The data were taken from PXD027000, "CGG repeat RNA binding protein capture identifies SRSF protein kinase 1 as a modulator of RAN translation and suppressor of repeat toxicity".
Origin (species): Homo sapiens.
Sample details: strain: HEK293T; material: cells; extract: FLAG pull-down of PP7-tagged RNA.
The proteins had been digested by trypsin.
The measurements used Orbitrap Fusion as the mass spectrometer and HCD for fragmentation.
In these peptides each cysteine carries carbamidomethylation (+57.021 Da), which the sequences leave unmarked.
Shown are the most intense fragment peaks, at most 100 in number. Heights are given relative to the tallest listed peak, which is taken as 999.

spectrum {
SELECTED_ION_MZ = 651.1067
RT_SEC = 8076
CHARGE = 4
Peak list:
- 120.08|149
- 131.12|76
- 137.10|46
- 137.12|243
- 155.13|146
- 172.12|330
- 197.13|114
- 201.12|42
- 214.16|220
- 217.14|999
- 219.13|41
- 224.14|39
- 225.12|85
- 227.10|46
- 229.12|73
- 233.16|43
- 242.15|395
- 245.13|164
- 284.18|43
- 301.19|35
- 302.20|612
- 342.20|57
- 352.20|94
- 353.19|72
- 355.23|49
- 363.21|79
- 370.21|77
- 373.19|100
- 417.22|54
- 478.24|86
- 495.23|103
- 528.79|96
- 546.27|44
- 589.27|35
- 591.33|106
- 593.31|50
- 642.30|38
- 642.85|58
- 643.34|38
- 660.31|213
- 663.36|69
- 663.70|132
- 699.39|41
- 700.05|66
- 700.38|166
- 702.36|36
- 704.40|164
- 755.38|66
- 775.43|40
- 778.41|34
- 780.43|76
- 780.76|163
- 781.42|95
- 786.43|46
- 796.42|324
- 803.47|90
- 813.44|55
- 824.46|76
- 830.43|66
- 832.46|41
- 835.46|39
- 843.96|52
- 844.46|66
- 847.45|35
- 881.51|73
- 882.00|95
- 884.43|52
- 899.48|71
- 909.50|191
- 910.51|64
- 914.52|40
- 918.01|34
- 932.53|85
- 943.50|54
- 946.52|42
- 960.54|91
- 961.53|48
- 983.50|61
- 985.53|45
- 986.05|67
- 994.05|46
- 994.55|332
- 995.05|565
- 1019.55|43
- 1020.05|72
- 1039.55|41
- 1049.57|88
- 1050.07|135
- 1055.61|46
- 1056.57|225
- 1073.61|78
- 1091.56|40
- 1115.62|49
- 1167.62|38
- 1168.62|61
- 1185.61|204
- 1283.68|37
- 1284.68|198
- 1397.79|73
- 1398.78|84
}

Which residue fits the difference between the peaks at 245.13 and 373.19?
The spacing of 128.06 matches glutamine (Q), whose residue mass is 128.06.

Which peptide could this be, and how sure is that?
MLQIQPEK(+8.01)DIIVEFIK(+8.01)NEDFK(+8.01)
Chance of being right: 0.99

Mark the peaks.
{"120.08": "F immonium", "137.12": "y1-H2O+", "155.13": "y1+", "201.12": "int(DI-CO)", "214.16": "int(LQ-CO)", "217.14": "a2+", "227.10": "int(PE)", "229.12": "int(DI)", "242.15": "int(LQ)", "245.13": "b2+", "284.18": "y2-H2O+", "302.20": "y2+", "342.20": "int(DII)", "355.23": "int(LQI)", "363.21": "int(PEK(+8.01))", "370.21": "int(QIQ)", "373.19": "b3+", "417.22": "y3+", "478.24": "int(PEK(+8.01)D)", "495.23": "int(K(+8.01)NED)", "528.79": "y8++", "546.27": "y4+", "591.33": "int(PEK(+8.01)DI)", "593.31": "y9++", "642.30": "y5-H2O+", "642.85": "y10++", "660.31": "y5+", "663.36": "y16+++", "663.70": "y16+++ iso1", "699.39": "y11++", "700.38": "b12-NH3++", "704.40": "int(PEK(+8.01)DII)", "778.41": "y6-H2O+", "786.43": "y19+++", "796.42": "y6+", "813.44": "y13++", "881.51": "y14++", "882.00": "y14++ iso1", "909.50": "y7+", "985.53": "y16-H2O++", "986.05": "y16-NH3++", "994.55": "y16++", "995.05": "y16++ iso1", "1020.05": "b17-NH3++", "1039.55": "y8-NH3+", "1049.57": "y17-H2O++", "1050.07": "y17-NH3++", "1056.57": "y8+", "1091.56": "b9+", "1167.62": "y9-H2O+", "1185.61": "y9+", "1284.68": "y10+", "1397.79": "y11+", "1398.78": "b12-H2O+"}

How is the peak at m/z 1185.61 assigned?
m/z 1185.61 is assigned as y9+, that is, the last 9 residues (EFIKNEDFK), charge 1+.

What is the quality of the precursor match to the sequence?
The theoretical value, m/z 651.1069, yields a relative error of -0.4 ppm.

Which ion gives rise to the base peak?
m/z 217.14 is assigned as a2+, that is, the first 2 residues (ML), charge 1+, minus CO.